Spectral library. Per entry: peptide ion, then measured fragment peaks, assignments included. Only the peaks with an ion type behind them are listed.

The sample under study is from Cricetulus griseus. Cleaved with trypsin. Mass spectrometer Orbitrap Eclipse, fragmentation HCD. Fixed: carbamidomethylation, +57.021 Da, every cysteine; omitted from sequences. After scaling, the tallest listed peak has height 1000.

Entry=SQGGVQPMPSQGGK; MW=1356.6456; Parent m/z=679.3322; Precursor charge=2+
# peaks
129.102 [39] y1-H2O
147.113 [33] y1
198.088 [19] b2-H2O
199.072 [39] b2-NH3
204.135 [16] y2
214.119 [66] internal GGV
216.098 [194] b2
228.135 [25] internal VQ
261.156 [54] y3
273.120 [57] b3
312.131 [27] b4-H2O
313.115 [33] b4-NH3
330.141 [93] b4
342.178 [69] internal QGGV
389.216 [22] y4
401.215 [97] a5
411.200 [55] b5-H2O
412.184 [61] b5-NH3
429.210 [126] b5
456.224 [42] y9-H2O^2
476.247 [26] y5
539.259 [68] b6-H2O
540.244 [40] b6-NH3
555.290 [21] y6-H2O
557.269 [82] b6
573.300 [450] y6
670.824 [18] parent-NH3^2
704.340 [62] y7
784.366 [16] y8-NH3
785.363 [34] b8
801.393 [1000] y8
911.442 [85] y9-H2O
912.426 [310] y9-NH3
929.452 [122] y9
1028.519 [48] y10
1085.542 [57] y11
1125.535 [24] y12-NH3
1142.562 [279] y12
Estimated probability: 0.99